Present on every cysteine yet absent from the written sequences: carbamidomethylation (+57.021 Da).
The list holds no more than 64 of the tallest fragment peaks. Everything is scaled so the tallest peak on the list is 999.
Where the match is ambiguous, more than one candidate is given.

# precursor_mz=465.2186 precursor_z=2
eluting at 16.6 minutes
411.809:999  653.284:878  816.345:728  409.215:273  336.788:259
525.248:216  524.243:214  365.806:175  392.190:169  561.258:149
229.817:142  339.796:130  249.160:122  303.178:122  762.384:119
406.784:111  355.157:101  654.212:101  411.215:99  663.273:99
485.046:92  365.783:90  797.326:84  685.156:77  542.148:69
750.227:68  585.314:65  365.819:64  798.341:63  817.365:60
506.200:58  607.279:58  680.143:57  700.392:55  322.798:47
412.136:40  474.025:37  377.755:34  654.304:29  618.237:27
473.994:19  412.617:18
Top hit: IYEDAYR, probability 98%
PTMs: none; Calculated mass: 928.4290 Da; Precursor mass error: -6.9 ppm; Share of listed intensity explained: 38%; Cleavages seen: 4 of 6; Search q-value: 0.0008; From protein: Transcription factor A, mitochondrial (TFAM, Q0II87); Protein positions: 98-104; Taxon: Bos taurus; Stretches of unproven order: A5-R7
Peaks accounted for: 249.16 a2, 392.19 y3-NH3, 409.22 y3, 524.24 y4, 653.28 y5, 798.34 y6-H2O, 816.35 y6

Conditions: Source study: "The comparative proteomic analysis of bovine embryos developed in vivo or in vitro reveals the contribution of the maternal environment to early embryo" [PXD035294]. The sample derives from Bos taurus. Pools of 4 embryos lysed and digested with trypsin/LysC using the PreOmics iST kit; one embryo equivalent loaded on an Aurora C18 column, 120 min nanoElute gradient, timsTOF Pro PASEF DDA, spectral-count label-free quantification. Proteolysis was carried out with trypsin. The peptides were measured on timsTOF.